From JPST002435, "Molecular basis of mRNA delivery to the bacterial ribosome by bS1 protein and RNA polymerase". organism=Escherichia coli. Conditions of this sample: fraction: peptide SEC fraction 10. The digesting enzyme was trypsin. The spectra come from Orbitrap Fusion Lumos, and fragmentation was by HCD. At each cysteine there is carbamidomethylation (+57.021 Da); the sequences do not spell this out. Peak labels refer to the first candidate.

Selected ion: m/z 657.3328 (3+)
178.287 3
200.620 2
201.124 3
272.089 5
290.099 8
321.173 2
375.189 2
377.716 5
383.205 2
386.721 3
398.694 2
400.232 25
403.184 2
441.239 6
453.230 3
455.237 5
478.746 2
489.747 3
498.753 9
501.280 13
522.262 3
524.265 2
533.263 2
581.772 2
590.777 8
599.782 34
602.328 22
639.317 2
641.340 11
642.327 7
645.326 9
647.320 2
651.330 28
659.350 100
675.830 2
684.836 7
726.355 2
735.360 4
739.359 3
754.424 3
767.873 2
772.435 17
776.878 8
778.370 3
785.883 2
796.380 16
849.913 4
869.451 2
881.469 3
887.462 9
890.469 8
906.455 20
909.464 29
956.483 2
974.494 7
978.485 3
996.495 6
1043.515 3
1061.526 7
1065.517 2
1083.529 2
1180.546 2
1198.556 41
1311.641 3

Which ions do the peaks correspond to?
y4+ 400.232 | y4++ 200.620 | y5+ 501.280 | y6+ 602.328 | y7+ 659.350 | y8+ 772.435 | y8++ 386.721 | y9+ 887.462 | y10+ 974.494 | y11+ 1061.526 | b4+ 453.230 | b5+ 524.265 | b7+ 739.359 | b8+ 796.380 | b8++ 398.694 | b9+ 909.464 | b9++ 455.237 | b10+ 996.495 | b10++ 498.753 | b11+ 1083.529 | b12+ 1198.556 | b12++ 599.782 | b13+ 1311.641 | b14++ 684.836 | b15++ 735.360 | b16++ 785.883 | y4-NH3+ 383.205 | y7-H2O+ 641.340 | y7-NH3+ 642.327 | y7-H2O++ 321.173 | y8-H2O+ 754.424 | y8-H2O++ 377.716 | y9-H2O+ 869.451 | y10-H2O+ 956.483 | y10-H2O++ 478.746 | y11-H2O+ 1043.515 | y11-H2O++ 522.262 | b8-H2O+ 778.370 | b10-H2O+ 978.485 | b10-H2O++ 489.747 | b11-H2O+ 1065.517 | b11-H2O++ 533.263 | b12-H2O+ 1180.546 | b12-H2O++ 590.777 | b13-H2O++ 647.320 | b14-H2O++ 675.830 | b15-H2O++ 726.355 | b16-H2O++ 776.878 | a9+ 881.469 | prec-H2O+++ 651.330 | int IS 201.124 | int SSD-H2O 272.089 | int SSD 290.099 | int ISSD 403.184

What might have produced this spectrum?
AMLHAQSGISSDIGTTPGAR (very high)

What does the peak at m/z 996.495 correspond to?
Ion: b10+. m/z: 996.495. Corresponds to the first 10 residues (AMLHAQSGIS), charge 1+.

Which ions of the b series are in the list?
b4, b5, b7, b8, b9, b10, b11, b12, b13, b14, b15 and b16.

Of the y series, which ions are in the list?
y4, y5, y6, y7, y8, y9, y10 and y11.

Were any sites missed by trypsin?
None present.